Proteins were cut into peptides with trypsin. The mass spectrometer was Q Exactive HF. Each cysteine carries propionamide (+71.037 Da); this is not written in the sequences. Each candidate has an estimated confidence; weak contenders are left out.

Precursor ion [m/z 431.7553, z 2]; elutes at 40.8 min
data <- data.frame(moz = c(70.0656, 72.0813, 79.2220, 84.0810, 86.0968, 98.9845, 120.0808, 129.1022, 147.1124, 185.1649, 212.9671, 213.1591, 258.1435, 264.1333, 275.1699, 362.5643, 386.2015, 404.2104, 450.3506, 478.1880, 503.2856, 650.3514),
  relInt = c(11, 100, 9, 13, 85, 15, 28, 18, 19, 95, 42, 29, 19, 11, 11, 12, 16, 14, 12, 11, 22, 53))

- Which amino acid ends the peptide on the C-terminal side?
  That is lysine (K).

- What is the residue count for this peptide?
  The peptide is 7 residues long.

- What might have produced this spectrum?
  VLFVEQK
Est. probability: 99%

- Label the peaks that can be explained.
  147.1124 -> y1 | 275.1699 -> y2 | 404.2104 -> y3 | 503.2856 -> y4 | 650.3514 -> y5 | 213.1591 -> b2 | 129.1022 -> y1-H2O | 258.1435 -> y2-NH3 | 386.2015 -> y3-H2O | 185.1649 -> a2 | 72.0813 -> imm V | 84.0810 -> imm K-NH3 | 86.0968 -> imm L/I | 120.0808 -> imm F

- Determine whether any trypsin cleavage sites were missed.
  None were missed.

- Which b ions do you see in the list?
  b2.